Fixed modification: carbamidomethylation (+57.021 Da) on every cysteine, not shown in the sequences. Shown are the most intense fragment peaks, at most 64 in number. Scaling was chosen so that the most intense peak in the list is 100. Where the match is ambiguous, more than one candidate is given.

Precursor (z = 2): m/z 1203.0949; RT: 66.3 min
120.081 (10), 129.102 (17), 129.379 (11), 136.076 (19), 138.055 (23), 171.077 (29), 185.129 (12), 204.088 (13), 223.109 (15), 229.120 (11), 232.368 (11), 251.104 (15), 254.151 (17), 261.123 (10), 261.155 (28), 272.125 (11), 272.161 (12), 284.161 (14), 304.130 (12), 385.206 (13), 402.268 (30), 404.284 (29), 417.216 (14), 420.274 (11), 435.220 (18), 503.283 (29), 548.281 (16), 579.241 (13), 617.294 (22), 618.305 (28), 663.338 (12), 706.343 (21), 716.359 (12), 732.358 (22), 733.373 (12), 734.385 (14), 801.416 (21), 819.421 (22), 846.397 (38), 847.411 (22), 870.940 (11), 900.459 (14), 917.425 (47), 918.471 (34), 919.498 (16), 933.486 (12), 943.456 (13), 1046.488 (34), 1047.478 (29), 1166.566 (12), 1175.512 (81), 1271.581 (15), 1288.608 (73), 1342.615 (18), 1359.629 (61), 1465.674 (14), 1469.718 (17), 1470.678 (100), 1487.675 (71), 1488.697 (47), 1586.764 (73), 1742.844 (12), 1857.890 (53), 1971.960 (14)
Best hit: LASYLDK[+27.9949]VQALEEANNDLENK
Reliability: fairly confident, 90%
Formula: C103H165N27O39 | Calculated mass: 2404.1758 Da | Error: -0.2 ppm | Matched intensity: 65% | Organism: Homo sapiens | Residues the ladder does not order: L1-A2, L18-E19, N20-K21
Ion assignments: 129.10 [y1-H2O+], 136.08 [immonium Y], 185.13 [b2+], 223.11 [int. SY-CO], 229.12 [int. LD], 251.10 [int. SY], 254.15 [b3-H2O+], 261.16 [y2+], 272.13 [int. DK[+27.9949]], 272.16 [b3+], 385.21 [int. LDK[+27.9949]], 417.22 [b4-H2O+], 435.22 [b4+], 503.28 [y4+], 618.31 [y5+], 663.34 [b6+], 732.36 [y6+], 801.42 [b7-H2O+], 819.42 [b7+], 846.40 [y7+], 917.43 [y8+], 943.46 [b17-NH3++], 1046.49 [y9+], 1175.51 [y10+], 1271.58 [y11-NH3+], 1288.61 [y11+], 1342.62 [y12-NH3+], 1359.63 [y12+], 1470.68 [y13-NH3+], 1487.68 [y13+], 1586.76 [y14+], 1742.84 [y15+], 1857.89 [y16+]

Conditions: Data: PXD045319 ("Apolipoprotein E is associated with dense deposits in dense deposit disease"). This one is from Homo sapiens. The protease here was trypsin.